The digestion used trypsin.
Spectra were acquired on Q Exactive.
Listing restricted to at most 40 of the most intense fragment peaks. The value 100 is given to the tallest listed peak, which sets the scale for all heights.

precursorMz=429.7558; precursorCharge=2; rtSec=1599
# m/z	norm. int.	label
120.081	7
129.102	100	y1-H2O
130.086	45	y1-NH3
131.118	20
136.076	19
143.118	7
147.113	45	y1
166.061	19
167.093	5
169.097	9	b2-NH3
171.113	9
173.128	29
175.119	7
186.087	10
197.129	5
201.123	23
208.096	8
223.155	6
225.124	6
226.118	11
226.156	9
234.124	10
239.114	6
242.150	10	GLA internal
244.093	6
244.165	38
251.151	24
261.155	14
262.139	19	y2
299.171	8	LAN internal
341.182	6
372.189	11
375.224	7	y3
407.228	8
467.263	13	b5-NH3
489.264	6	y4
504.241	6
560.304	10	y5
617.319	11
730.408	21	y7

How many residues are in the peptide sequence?
Residues: 8.

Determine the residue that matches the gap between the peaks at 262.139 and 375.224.
For a gap of 113.085, the match is leucine or isoleucine (L/I), with residue mass 113.084.

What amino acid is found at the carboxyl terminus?
That is lysine (K).

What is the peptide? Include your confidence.
KGLANLDK
P(correct): 99%

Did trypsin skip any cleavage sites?
The number of missed sites is 1: after K1.

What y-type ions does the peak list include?
y1, y2, y3, y4, y5 and y7.

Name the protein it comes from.
Formate--tetrahydrofolate ligase (fhs, Q73RR6), residues 353 to 360.